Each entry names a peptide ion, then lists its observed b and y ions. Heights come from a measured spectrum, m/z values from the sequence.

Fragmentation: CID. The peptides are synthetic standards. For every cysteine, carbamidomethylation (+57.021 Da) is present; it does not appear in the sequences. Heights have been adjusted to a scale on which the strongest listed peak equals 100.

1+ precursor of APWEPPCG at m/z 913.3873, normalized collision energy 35
333.123:14 = y3
355.176:2 = b3
430.175:100 = y4
484.219:3 = b4
559.218:3 = y5
581.272:4 = b5
745.297:3 = y6
838.355:4 = b7
842.350:2 = y7

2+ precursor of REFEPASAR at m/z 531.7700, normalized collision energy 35
175.119:14 = y1
246.156:2 = y2
286.151:7 = b2
315.664:3 = y6^2
330.161:2 = b5^2
333.188:1 = y3
404.225:2 = y4
409.196:1 = b7^2
433.219:11 = b3
453.719:4 = y8^2
501.278:100 = y5
562.262:83 = b4
630.321:6 = y6
730.352:16 = b6
777.389:27 = y7
817.384:13 = b7
888.421:26 = b8
906.432:24 = y8

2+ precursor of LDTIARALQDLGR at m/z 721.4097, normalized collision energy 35
330.166:1 = b3
345.224:35 = y3
443.250:1 = b4
460.251:2 = y4
556.830:4 = y10^2
588.310:2 = y5
607.354:100 = y11^2
664.868:1 = y12^2
670.388:4 = b6
701.394:4 = y6
772.431:8 = y7
854.509:2 = b8
982.568:9 = b9
1097.595:42 = b10
1210.679:2 = b11
1267.700:3 = b12

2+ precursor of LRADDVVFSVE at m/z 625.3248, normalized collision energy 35
247.129:20 = y2
334.161:18 = y3
458.748:7 = b8^2
481.229:55 = y4
502.264:32 = b9^2
551.798:48 = b10^2
568.783:7 = y10^2
571.283:7 = b5
580.298:18 = y5
670.352:25 = b6
679.366:2 = y6
769.420:100 = b7
916.489:80 = b8
1003.521:57 = b9
1102.589:30 = b10

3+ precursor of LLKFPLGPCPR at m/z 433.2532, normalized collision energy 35
227.175:8 = b2
265.131:22 = y4^2
272.172:4 = y2
293.642:23 = y5^2
300.199:4 = b5^2
356.741:9 = b6^2
385.252:7 = b7^2
398.710:2 = y7^2
472.245:6 = y8^2
502.339:1 = b4
529.255:13 = y4
536.292:100 = y9^2
586.277:20 = y5
592.834:23 = y10^2
599.392:3 = b5
712.476:7 = b6
769.497:6 = b7
796.413:1 = y7

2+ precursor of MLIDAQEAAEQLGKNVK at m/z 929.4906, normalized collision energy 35
358.216:5 = b3
360.224:23 = y3
458.267:1 = y8^2
473.243:15 = b4
488.319:9 = y4
493.785:1 = y9^2
529.304:7 = y10^2
544.280:11 = b5
545.341:51 = y5
593.825:3 = y11^2
658.425:37 = y6
672.339:13 = b6
693.373:96 = y13^2
749.882:2 = b14^2
750.886:66 = y14^2
786.483:35 = y7
801.381:100 = b7
807.428:89 = y15^2
856.438:33 = b16^2
863.970:18 = y16^2
872.418:15 = b8
915.526:48 = y8
943.455:16 = b9
986.563:74 = y9
1057.600:93 = y10
1072.498:21 = b10
1186.643:75 = y11
1200.557:22 = b11
1313.641:25 = b12
1314.701:48 = y12
1370.662:11 = b13
1385.738:25 = y13
1498.757:5 = b14
1500.765:26 = y14
1612.800:6 = b15
1613.849:14 = y15
1711.868:9 = b16

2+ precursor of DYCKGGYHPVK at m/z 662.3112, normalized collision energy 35
246.181:2 = y2
279.098:6 = b2
343.234:42 = y3
439.128:26 = b3
443.251:3 = y8^2
480.293:8 = y4
491.198:8 = b8^2
523.266:47 = y9^2
539.724:6 = b9^2
567.223:3 = b4
589.258:36 = b10^2
604.798:100 = y10^2
624.245:4 = b5
643.356:4 = y5
681.266:1 = b6
700.378:11 = y6
757.399:94 = y7
844.329:8 = b7
885.494:33 = y8
981.388:74 = b8
1045.525:8 = y9
1078.441:2 = b9
1177.510:10 = b10

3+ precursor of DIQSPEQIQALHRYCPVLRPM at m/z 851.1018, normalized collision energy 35
357.177:3 = b3
444.209:3 = b4
596.310:7 = y9^2
664.839:11 = y10^2
712.417:5 = y6
721.381:5 = y11^2
756.900:7 = y12^2
758.897:3 = b13^2
798.363:2 = b7
820.929:14 = y13^2
872.448:2 = y7
877.471:8 = y14^2
911.447:2 = b8
920.444:4 = b15^2
941.501:8 = y15^2
1006.022:5 = y16^2
1035.511:2 = y8
1054.548:100 = y17^2
1098.064:75 = y18^2
1153.097:8 = b19^2
1162.094:20 = y19^2
1223.627:1 = b11

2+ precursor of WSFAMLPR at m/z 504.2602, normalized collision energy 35
272.172:25 = y2
274.119:31 = b2
367.705:11 = y6^2
385.256:36 = y3
421.187:8 = b3
492.224:19 = b4
516.296:44 = y4
587.333:44 = y5
623.265:11 = b5
734.402:100 = y6
736.349:14 = b6
821.434:17 = y7

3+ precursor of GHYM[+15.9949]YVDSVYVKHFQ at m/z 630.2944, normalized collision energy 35
195.088:8 = b2
294.145:6 = y2
329.687:2 = y5^2
358.151:7 = b3
384.163:3 = b6^2
411.219:23 = y6^2
431.204:7 = y3
441.676:3 = b7^2
460.753:3 = y7^2
485.192:11 = b8^2
504.269:29 = y8^2
505.186:6 = b4
534.726:3 = b9^2
559.299:17 = y4
561.783:5 = y9^2
611.317:21 = y10^2
616.258:9 = b10^2
658.367:18 = y5
668.250:7 = b5
692.848:11 = y11^2
729.840:2 = b12^2
766.366:19 = y12^2
767.318:13 = b6
798.369:5 = b13^2
821.430:41 = y6
847.898:100 = y13^2
871.903:38 = b14^2
882.345:15 = b7
920.499:3 = y7
969.377:11 = b8
1007.531:3 = y8
1068.446:8 = b9
1122.558:4 = y9
1231.509:2 = b10
1330.577:2 = b11
1384.690:1 = y11

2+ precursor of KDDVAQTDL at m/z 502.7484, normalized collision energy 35
244.129:5 = b2
247.129:21 = y2
329.164:6 = b6^2
348.177:59 = y3
359.156:4 = b3
379.688:5 = b7^2
437.201:38 = b8^2
458.225:73 = b4
476.235:40 = y4
529.262:54 = b5
547.272:46 = y5
646.341:6 = y6
657.320:100 = b6
758.368:43 = b7
761.368:2 = y7
873.395:79 = b8

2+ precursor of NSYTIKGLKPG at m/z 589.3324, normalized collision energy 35
173.092:21 = y2
202.082:3 = b2
301.187:13 = y3
365.146:9 = b3
407.263:2 = y8^2
414.271:1 = y4
466.193:9 = b4
471.293:17 = y5
488.795:22 = y9^2
503.290:3 = b9^2
532.311:12 = y10^2
551.816:19 = b10^2
579.277:5 = b5
599.388:11 = y6
707.372:2 = b6
712.472:10 = y7
764.394:5 = b7
813.519:23 = y8
877.478:49 = b8
976.583:9 = y9
1005.573:100 = b9

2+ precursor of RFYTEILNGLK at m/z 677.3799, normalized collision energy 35
260.197:8 = y2
304.177:3 = b2
317.218:21 = y3
405.711:3 = b6^2
431.261:26 = y4
462.253:6 = b7^2
467.240:9 = b3
519.274:5 = b8^2
525.795:5 = y9^2
544.345:26 = y5
547.785:97 = b9^2
568.288:9 = b4
599.329:3 = y10^2
604.327:6 = b10^2
657.429:34 = y6
697.330:66 = b5
786.472:5 = y7
810.414:87 = b6
887.520:8 = y8
923.499:83 = b7
1037.542:51 = b8
1050.583:10 = y9
1094.563:100 = b9
1197.651:18 = y10
1207.647:92 = b10

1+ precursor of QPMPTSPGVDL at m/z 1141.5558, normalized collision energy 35
357.159:3 = b3
454.212:2 = b4
500.271:100 = y5
555.260:4 = b5
587.304:24 = y6
642.292:9 = b6
785.404:70 = y8
796.366:5 = b8
895.434:15 = b9
916.444:13 = y9
1010.461:62 = b10
1013.497:4 = y10